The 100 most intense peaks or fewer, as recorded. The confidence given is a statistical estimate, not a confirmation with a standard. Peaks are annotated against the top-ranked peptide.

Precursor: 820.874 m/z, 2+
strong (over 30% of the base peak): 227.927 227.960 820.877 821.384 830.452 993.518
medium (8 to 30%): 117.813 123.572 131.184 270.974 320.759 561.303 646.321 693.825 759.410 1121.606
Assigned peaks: 646.321 [y5]; 759.410 [y6]; 830.452 [y7]; 993.518 [y8]; 1121.606 [y9]; 561.303 [y9²⁺]
Top hit: EDC(cam)DKYALQSQQR
Assignment confidence: probable
Mods: carbamidomethylation on C3; Backbone bonds with an ion: 5 of 12; Observed mass: 1639.733 Da; Order not fixed by the main ion series: E1-D4, Q9-R13

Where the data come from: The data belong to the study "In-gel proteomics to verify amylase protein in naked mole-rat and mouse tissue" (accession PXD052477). The study covers Mus musculus and Heterocephalus glaber. The sample: extract: in-gel tryptic digest. The sample was digested using trypsin. Spectra from Orbitrap Exploris 480, fragmentation method HCD.